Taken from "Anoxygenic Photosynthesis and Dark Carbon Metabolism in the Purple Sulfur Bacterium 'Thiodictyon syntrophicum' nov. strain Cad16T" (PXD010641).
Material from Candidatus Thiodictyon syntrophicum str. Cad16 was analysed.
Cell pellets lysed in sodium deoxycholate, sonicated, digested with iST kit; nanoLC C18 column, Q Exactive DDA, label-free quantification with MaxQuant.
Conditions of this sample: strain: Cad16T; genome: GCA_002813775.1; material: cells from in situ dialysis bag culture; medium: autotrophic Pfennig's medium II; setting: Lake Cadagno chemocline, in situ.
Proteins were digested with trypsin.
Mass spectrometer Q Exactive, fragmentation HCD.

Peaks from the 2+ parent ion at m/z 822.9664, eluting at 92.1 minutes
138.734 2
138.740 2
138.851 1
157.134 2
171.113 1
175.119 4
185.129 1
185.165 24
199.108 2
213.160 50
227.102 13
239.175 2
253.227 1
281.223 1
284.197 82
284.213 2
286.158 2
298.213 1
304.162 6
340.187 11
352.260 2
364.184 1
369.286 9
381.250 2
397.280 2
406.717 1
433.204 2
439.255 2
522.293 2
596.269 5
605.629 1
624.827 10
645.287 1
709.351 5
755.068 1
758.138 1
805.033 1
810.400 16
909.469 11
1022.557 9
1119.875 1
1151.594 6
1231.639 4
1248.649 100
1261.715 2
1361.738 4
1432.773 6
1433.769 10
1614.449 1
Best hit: LVALPEIVTLYEER
Probability correct: 0.99
Calculated mass: 1643.9134 Da | Mass error: +2.9 ppm | Explained intensity: 92% | Protein: ATP synthase subunit delta (atpH, A0A2K8UG71) | Species: Candidatus Thiodictyon | Neutral mass: 1643.918 Da
What each peak is:
| m/z | ion |
|---|---|
| 175.119 | y1+ |
| 304.162 | y2+ |
| 433.204 | y3+ |
| 596.269 | y4+ |
| 709.351 | y5+ |
| 810.400 | y6+ |
| 909.469 | y7+ |
| 1022.557 | y8+ |
| 1151.594 | y9+ |
| 1248.649 | y10+ |
| 624.827 | y10++ |
| 1361.738 | y11+ |
| 1432.773 | y12+ |
| 213.160 | b2+ |
| 284.197 | b3+ |
| 397.280 | b4+ |
| 185.165 | a2+ |
| 369.286 | a4+ |
| 157.134 | int AL-CO |
| 171.113 | int VA |
| 185.129 | int AL |
| 199.108 | int PE-CO |
| 227.102 | int PE |
| 340.187 | int LPE |
| 381.250 | int VALP |
| 439.255 | int PEIV |
| 1433.769 | y12+ M+1 |